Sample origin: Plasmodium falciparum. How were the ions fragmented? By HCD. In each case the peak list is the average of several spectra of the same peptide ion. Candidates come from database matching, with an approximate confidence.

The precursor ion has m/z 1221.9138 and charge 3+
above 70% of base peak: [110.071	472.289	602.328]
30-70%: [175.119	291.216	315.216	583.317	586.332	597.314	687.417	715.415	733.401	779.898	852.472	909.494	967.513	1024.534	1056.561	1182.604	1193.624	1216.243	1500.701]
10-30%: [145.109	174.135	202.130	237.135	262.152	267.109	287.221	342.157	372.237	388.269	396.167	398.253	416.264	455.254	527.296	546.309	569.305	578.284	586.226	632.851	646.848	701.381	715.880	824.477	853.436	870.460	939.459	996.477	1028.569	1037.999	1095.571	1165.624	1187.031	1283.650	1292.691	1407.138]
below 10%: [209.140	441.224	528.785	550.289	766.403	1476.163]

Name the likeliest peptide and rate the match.
[iTRAQ4plex]-GLTEGLHGFHVHEFGDNTAGC[Carbamidomethyl]TSAGPHFNPLSR (prob. 0.99)

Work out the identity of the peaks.
110.071 = immonium H, 145.109 = intact tag, 174.135 = a1, 175.119 = y1, 202.130 = b1, 209.140 = int(HV-CO), 237.135 = int(HV), 262.152 = y2, 267.109 = int(HE), 287.221 = a2, 315.216 = b2, 342.157 = int(HGF), 388.269 = a3, 398.253 = b3-H2O, 416.264 = b3, 441.224 = int(GFHV), 455.254 = b8(2+), 472.289 = y4, 527.296 = b4-H2O, 528.785 = b9(2+), 569.305 = y5-NH3, 586.332 = y5, 597.314 = b10(2+), 602.328 = b5, 646.848 = b11(2+), 687.417 = a6, 715.415 = b6, 733.401 = y6, 779.898 = b13(2+), 824.477 = a7, 852.472 = b7, 853.436 = b14(2+), 870.460 = y7, 909.494 = b8, 939.459 = b16(2+), 967.513 = y8, 996.477 = b17(2+), 1024.534 = y9, 1028.569 = a9, 1037.999 = b18-H2O(2+), 1056.561 = b9, 1095.571 = y10, 1165.624 = a10, 1182.604 = y11, 1193.624 = b10, 1216.243 = precursor-NH3(3+), 1283.650 = y12, 1292.691 = b11, 1500.701 = y14

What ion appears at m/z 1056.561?
Assignment for m/z 1056.561: b9, i.e. the first 9 residues (GLTEGLHGF), charge 1+.

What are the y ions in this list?
y1, y2, y4, y5, y6, y7, y8, y9, y10, y11, y12 and y14.

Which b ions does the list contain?
b1, b2, b3, b5, b6, b7, b8, b9, b10, b11, b13, b14, b16 and b17.